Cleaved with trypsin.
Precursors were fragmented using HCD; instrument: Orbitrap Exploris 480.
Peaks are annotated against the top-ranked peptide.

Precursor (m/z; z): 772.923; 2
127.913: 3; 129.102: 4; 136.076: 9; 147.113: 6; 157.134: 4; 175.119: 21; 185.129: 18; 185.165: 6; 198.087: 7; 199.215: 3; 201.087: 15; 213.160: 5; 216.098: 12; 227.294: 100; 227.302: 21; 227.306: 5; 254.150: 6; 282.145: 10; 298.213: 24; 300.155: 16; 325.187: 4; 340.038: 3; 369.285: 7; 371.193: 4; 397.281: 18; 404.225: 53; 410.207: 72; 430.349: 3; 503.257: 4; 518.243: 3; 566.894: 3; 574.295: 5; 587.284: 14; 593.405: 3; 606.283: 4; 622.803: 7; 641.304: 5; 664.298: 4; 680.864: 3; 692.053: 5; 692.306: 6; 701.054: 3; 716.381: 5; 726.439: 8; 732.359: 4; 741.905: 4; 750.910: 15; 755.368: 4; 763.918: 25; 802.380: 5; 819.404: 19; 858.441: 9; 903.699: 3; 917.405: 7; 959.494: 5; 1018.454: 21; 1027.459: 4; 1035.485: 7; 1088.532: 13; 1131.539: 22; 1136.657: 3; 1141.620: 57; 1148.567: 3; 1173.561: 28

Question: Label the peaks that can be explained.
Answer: 157.134 (a2); 175.119 (y1); 185.129 (b2); 185.165 (int(LV-CO)); 213.160 (int(LV)); 298.213 (b3); 369.285 (a4); 397.281 (b4); 404.225 (y3); 410.207 (y7²⁺); 518.243 (y9²⁺); 593.405 (b6-H2O); 606.283 (y5); 680.864 (y12²⁺); 716.381 (y13²⁺); 726.439 (b7); 763.918 (precursor-H2O²⁺); 802.380 (y7-NH3); 819.404 (y7); 917.405 (y8-NH3); 1018.454 (y9-NH3); 1035.485 (y9); 1131.539 (y10-NH3); 1141.620 (b11); 1148.567 (y10)

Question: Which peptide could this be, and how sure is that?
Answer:
#1 IALVITDGRSDTQR	high

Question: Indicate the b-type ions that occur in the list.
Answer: b2, b3, b4, b7 and b11.

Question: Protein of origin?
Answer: Collagen alpha-1(VI) chain (COL6A1, P12109), residues 723 to 736.

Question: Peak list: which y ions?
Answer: y1, y3, y5, y7, y9, y10, y12 and y13.

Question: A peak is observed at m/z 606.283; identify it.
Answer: The signal at m/z 606.283 is annotated y5: the last 5 residues (SDTQR), charge 1+.